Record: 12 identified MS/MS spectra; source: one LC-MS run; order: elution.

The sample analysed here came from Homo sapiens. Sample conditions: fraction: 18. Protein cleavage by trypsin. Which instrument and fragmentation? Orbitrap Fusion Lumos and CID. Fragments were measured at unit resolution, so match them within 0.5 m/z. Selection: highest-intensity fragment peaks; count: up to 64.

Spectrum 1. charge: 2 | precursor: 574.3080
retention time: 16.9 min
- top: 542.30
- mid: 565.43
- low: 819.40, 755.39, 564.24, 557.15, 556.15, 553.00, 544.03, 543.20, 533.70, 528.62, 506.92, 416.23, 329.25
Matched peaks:
- precursor-H2O^2, 565.43
Proposed peptides:
1) (+229.16)-VSPQM(+15.99)ANR	fairly confident

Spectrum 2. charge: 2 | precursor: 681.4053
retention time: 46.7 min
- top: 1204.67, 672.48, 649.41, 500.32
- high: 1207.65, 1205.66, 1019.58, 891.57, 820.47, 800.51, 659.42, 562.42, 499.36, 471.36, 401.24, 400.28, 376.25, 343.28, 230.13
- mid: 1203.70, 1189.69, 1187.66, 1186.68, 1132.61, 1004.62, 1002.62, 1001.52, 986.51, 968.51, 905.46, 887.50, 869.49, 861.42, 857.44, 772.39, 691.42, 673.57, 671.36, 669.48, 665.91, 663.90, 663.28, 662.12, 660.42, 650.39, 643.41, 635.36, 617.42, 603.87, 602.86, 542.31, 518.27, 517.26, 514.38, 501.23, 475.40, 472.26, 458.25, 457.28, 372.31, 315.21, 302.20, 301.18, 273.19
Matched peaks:
- y1 +K(+229.16), 376.25
- y2 +V, 475.40
- y3 +S, 562.42
- y4 +E, 691.42
- y5 +E, 820.47
- y6 +A, 891.57
- y7 +Q, 1019.58
- b1 +(+229.16)-I, 343.28
- b2 +Q, 471.36
- b3 +A, 542.31
- b4 +E, 671.36
- b5 +E, 800.51
- b6 +S, 887.50
- b7 +V, 986.51
- y2-H2O, 457.28
- y7-H2O, 1001.52
- y7-NH3, 1002.62
- b6-H2O, 869.49
- b7-H2O, 968.51
- a1, 315.21
- a3, 514.38
- a4, 643.41
- a5, 772.39
- precursor-H2O^2, 672.48
- b2 isotope, 472.26
Proposed peptides:
1) (+229.16)-IQAEESVK(+229.16)	confident

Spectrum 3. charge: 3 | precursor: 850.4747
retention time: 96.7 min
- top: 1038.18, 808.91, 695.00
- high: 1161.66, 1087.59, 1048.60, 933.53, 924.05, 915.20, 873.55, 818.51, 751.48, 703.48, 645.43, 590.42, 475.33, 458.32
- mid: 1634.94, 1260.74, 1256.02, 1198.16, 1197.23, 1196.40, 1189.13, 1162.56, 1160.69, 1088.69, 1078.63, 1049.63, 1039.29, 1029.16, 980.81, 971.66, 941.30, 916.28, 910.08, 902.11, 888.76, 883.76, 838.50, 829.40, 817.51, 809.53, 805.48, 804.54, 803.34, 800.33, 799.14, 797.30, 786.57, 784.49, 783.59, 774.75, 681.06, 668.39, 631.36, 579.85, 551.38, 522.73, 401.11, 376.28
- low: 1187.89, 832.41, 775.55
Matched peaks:
- y1 +K(+229.16), 376.28
- y2 +V, 475.33
- y3 +D, 590.42
- y4 +L, 703.48
- y5 +T, 804.54
- y6 +E, 933.53
- y7 +D, 1048.60
- y8 +I, 1161.66
- y9 +V, 1260.74
- y9^2, 631.36
- y12 +ENM, 1634.94
- b5^2, 522.73
- b6^2 +N, 579.85
- b7^2 +M, 645.43
- b8^2 +V, 695.00
- b9^2 +I, 751.48
- b10^2 +D, 808.91
- b11^2 +E, 873.55
- b12^2 +T, 924.05
- b13^2 +L, 980.81
- b14^2 +D, 1038.18
- b15^2 +V, 1087.59
- y5-H2O, 786.57
- b3-NH3, 783.59
- b12-H2O^2, 915.20
- b13-H2O^2, 971.66
- b14-H2O^2, 1029.16
- b15-H2O^2, 1078.63
- b4^2 or y2-NH3, 458.32
- y5 isotope, 805.48
- y7 isotope, 1049.63
- y8 isotope, 1162.56
Proposed peptides:
1) (+229.16)-NK(+229.16)VDENMVIDETLDVK(+229.16)	confident

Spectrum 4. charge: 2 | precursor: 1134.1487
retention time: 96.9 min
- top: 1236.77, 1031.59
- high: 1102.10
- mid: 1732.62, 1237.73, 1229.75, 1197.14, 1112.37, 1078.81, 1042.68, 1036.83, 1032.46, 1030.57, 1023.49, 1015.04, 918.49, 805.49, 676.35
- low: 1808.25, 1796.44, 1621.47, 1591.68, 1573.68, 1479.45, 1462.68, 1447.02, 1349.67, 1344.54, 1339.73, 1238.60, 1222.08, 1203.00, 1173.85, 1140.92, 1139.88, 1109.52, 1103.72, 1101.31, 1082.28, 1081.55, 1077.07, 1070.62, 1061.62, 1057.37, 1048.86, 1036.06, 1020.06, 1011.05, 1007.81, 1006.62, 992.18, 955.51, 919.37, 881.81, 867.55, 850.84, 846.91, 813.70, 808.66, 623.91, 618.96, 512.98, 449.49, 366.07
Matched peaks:
- y7, 1042.68
- y9 +PP, 1236.77
- y9^2, 618.96
- b4, 676.35
- b5 +E, 805.49
- b6 +L, 918.49
- b7 +L, 1031.59
- b6 isotope, 919.37
- b7 isotope, 1032.46
- y9 isotope, 1237.73
Proposed peptides:
1) (+229.16)-ETSEELLPPPVQTQIK(+229.16)	confident

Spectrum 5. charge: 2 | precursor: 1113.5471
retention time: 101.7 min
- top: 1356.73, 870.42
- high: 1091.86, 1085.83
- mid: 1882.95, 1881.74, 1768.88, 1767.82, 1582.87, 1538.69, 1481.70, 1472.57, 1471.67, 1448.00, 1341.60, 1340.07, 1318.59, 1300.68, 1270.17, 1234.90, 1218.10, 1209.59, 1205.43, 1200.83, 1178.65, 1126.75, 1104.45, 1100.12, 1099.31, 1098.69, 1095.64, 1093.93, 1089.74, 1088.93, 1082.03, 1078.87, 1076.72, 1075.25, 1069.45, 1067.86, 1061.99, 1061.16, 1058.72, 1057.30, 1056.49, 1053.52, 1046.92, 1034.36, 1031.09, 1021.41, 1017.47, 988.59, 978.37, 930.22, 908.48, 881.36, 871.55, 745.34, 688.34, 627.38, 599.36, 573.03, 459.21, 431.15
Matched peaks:
- y6, 688.34
- y7 +G, 745.34
- y8 +Y, 908.48
- y9 +L, 1021.41
- y11 +ST, 1209.59
- y12 +F, 1356.73
- y13 +D, 1471.67
- y16 +PAQ, 1767.82
- y17 +N, 1881.74
- b2 +(+229.16)-DN, 459.21
- b4 +PA, 627.38
- b6 +QD, 870.42
- b7 +F, 1017.47
- b8 +S, 1104.45
- b9 +T, 1205.43
- b10 +L, 1318.59
- b11 +Y, 1481.70
- b12 +G, 1538.69
- b10-H2O, 1300.68
- a2, 431.15
- a4, 599.36
- b6 isotope, 871.55
- y13 isotope, 1472.57
- y16 isotope, 1768.88
Proposed peptides:
1) (+229.16)-DNPAQDFSTLYGSSPLER	confident

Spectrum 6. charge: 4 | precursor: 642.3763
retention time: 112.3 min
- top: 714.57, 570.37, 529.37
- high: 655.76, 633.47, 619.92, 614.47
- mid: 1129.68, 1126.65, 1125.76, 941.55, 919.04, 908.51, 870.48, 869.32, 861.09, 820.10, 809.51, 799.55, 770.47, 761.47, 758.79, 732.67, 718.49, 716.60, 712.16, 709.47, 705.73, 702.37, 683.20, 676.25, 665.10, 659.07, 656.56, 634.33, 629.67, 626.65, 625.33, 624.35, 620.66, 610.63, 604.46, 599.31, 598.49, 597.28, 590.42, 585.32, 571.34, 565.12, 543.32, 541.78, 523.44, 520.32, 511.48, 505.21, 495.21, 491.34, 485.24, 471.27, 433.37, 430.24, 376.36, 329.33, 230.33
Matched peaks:
- y1 +K(+229.16), 376.36
- y2 +G, 433.37
- y3 +S, 520.32
- y4 +I, 633.47
- y7 +PNP, 941.55
- y7^2, 471.27
- y10^2 +VPT, 619.92
- b4, 570.37
- b12^2, 665.10
- b13^2 +V, 714.57
- b17^2, 919.04
- b11-H2O^2, 599.31
- b12-H2O^2, 655.76
- b6 or y13^2, 770.47
- b4 isotope, 571.34
- y4 isotope, 634.33
Proposed peptides:
1) (+229.16)-AATPTVVSATSLVPTPNPISGK(+229.16)	fairly confident

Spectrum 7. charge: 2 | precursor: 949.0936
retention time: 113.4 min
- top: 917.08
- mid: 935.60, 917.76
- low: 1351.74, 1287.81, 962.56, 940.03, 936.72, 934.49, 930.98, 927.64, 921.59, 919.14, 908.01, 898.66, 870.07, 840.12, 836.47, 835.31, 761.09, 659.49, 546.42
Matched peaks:
- y3 +GLK(+229.16), 546.42
- y4 +L, 659.49
- y6 +YI, 935.60
- b4, 962.56
- precursor-H2O^2, 940.03
- y6 isotope, 936.72
Proposed peptides:
1) (+229.16)-M(+15.99)K(+229.16)LDYILGLK(+229.16)	fairly confident

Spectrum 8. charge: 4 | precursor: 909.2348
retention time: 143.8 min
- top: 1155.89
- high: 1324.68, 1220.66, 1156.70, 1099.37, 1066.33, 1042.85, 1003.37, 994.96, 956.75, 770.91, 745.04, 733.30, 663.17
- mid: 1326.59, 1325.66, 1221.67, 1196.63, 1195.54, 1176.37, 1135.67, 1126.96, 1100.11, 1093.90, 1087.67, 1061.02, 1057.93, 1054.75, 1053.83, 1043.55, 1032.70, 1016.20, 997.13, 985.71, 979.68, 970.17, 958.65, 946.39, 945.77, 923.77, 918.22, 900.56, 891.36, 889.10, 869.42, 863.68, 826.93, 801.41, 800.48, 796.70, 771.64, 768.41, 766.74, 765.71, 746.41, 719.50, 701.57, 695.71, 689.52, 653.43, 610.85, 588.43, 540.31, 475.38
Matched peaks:
- y4, 540.31
- y5 +L, 653.43
- y6 +F, 800.48
- y12, 1324.68
- y12^2, 663.17
- y13^2 +L, 719.50
- b10^2, 701.57
- b12^2 +GA, 765.71
- b18^2, 958.65
- b20^2 +PA, 1042.85
- b21^2 +L, 1099.37
- b22^2 +L, 1155.89
- y6 isotope, 801.41
- y12 isotope, 1325.66
Proposed peptides:
1) (+229.16)-VYLLPDGREEGAGGSAGGPALLPAEGAVFLTTYR	fairly confident

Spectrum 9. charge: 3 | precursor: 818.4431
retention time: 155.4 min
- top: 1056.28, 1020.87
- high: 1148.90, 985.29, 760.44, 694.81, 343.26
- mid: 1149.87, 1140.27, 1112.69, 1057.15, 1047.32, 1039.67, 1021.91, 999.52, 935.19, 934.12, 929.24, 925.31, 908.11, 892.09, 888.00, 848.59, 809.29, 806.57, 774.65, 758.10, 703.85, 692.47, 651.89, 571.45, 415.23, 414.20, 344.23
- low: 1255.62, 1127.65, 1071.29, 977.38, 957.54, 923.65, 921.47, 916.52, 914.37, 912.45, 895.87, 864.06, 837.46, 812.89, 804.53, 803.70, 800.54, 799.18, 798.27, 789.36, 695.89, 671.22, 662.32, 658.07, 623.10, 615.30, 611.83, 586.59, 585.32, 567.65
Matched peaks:
- y3 +PAR, 343.26
- y4 +A, 414.20
- y7 +DAA, 671.22
- y8 +S, 758.10
- y10 +QA, 957.54
- y12^2 +AL, 571.45
- y19^2, 935.19
- b4, 585.32
- b7 +VLD, 912.45
- b10 +TLE, 1255.62
- b12^2 +GA, 692.47
- b15^2 +LQA, 848.59
- b16^2 +S, 892.09
- b18^2 +DA, 985.29
- b19^2 +A, 1020.87
- b20^2 +A, 1056.28
- b22^2 +PA, 1140.27
- b20-H2O^2, 1047.32
Proposed peptides:
1) (+229.16)-VGQAVLDTLEGALQASDAAAPAR	fairly confident

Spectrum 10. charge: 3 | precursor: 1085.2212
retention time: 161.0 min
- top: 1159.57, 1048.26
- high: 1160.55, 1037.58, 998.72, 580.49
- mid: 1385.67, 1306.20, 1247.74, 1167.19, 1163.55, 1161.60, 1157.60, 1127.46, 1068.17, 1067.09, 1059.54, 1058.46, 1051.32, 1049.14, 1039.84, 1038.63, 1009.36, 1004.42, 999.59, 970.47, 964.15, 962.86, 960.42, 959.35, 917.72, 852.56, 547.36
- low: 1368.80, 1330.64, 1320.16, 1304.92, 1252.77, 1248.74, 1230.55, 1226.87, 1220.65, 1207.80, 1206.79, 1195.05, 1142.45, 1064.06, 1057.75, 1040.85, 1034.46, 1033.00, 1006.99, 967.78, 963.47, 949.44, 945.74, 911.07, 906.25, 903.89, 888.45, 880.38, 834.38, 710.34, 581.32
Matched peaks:
- y10, 1159.57
- y10^2, 580.49
- b3 +(+229.16)-GFI, 547.36
- b4 +Y, 710.34
- b7 +LDV, 1037.58
- b9 +PI, 1247.74
- b16^2, 998.72
- b17^2 +V, 1048.26
- y7-H2O, 834.38
- b7 isotope, 1038.63
- y10 isotope, 1160.55
- b9 isotope, 1248.74
Proposed peptides:
1) (+229.16)-GFIYLDVPISDDSC(+57.02)IAVPPLEGFVMNR	fairly confident

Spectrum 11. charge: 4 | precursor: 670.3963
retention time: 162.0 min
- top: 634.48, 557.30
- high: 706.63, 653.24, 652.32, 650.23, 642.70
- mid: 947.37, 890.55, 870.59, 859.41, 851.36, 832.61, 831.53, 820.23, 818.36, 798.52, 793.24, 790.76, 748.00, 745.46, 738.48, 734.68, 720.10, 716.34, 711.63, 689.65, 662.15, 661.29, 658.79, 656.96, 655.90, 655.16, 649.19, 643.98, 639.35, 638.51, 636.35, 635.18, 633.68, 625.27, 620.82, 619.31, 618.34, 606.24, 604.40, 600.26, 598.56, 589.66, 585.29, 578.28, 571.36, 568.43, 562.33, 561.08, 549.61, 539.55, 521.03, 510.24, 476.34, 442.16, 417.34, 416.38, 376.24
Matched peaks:
- y1 +K(+229.16), 376.24
- y10^2, 706.63
- y12^2 +NI, 820.23
- y13^2 +T, 870.59
- b10^2, 634.48
- b12^2 +LS, 734.68
- b15^2 +AQL, 890.55
- y9^2 or b4-H2O, 650.23
Proposed peptides:
1) (+229.16)-EVPLSALTNILSAQLISHWK(+229.16)	fairly confident

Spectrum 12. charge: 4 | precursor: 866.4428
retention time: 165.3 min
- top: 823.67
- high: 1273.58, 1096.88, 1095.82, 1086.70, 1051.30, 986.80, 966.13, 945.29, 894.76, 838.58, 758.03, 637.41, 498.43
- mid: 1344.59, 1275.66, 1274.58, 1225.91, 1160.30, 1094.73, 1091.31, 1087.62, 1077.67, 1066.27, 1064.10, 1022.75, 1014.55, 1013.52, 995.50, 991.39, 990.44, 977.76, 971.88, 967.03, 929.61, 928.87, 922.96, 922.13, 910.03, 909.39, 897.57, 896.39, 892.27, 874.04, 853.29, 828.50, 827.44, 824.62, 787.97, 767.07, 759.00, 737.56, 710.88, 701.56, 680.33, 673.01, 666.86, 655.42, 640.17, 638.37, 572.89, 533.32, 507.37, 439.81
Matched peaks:
- y5, 533.32
- y6 +F, 680.33
- y7 +F, 827.44
- y8 +Y, 990.44
- y11 +PGE, 1273.58
- y12 +A, 1344.59
- y12^2, 673.01
- y13^2 +E, 737.56
- y14^2 +T, 787.97
- y15^2 +T, 838.58
- y16^2 +A, 874.04
- y17^2 +A, 909.39
- y18^2 +L, 966.13
- y19^2 +L, 1022.75
- y20^2 +S, 1066.27
- y21^2 +G, 1094.73
- y22^2 +M, 1160.30
- y23^2 +M, 1225.91
- b5, 655.42
- b9, 1013.52
- b14^2, 767.07
- b15^2 +L, 823.67
- b17^2 +AA, 894.76
- b18^2 +T, 945.29
- b21^2 +TEA, 1095.82
- b19-H2O^2, 986.80
- b20-H2O^2, 1051.30
- b21-H2O^2, 1086.70
- y11^2 or b5-H2O, 637.41
- b19^2 or b9-H2O, 995.50
- y7 isotope, 828.50
- b9 isotope, 1014.55
- y11 isotope, 1274.58
Proposed peptides:
1) (+229.16)-ALALGASTVMMGSLLAATTEAPGEYFFSDGVR	confident